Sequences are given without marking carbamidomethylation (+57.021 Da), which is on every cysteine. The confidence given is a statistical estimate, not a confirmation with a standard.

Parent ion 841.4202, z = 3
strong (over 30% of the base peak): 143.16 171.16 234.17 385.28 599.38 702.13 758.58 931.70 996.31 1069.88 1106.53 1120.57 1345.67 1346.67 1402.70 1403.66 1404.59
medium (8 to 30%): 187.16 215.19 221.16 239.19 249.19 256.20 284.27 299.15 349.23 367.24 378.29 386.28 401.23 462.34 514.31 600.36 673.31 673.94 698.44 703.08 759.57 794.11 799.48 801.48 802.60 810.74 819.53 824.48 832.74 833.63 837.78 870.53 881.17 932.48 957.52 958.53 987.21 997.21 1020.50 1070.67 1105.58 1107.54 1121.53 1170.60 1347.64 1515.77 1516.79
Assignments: 143.16 a2, 171.16 b2, 234.17 y2, 256.20 a3, 284.27 b3, 349.23 y3, 367.24 b4-H2O, 385.28 b4, 462.34 y4, 514.31 b5-H2O, 599.38 y5, 600.36 y5 13C, 673.31 y12²⁺, 698.44 y6, 702.13 b14²⁺ or y13²⁺, 758.58 y14²⁺, 794.11 y15²⁺, 799.48 y7, 837.78 y16²⁺, 870.53 y8, 881.17 y17²⁺, 931.70 y18²⁺, 957.52 y9, 958.53 y9 13C, 987.21 y19-H2O²⁺, 996.31 y19²⁺, 1069.88 y20²⁺, 1120.57 y10, 1121.53 y10 13C, 1345.67 y12, 1402.70 y13, 1403.66 y13 13C, 1515.77 y14, 1516.79 y14 13C
ID: GLLTFETSSALGPQM(diox)SATVHLDSK
P(correct): 90%
Alternatives: -
Mods: dioxidation on M15
Elemental formula: C108H176N28O39S
Bond coverage: 20 of 23
Observed mass: 2521.239 Da

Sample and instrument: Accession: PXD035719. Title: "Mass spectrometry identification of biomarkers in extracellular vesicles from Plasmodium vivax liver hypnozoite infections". Conditions of this sample: material: plasma extracellular vesicles. Proteins were proteolysed with trypsin. Spectra were acquired by HCD fragmentation; the instrument was Orbitrap Fusion Lumos. MS2 resolution: low (0.5 m/z tolerance).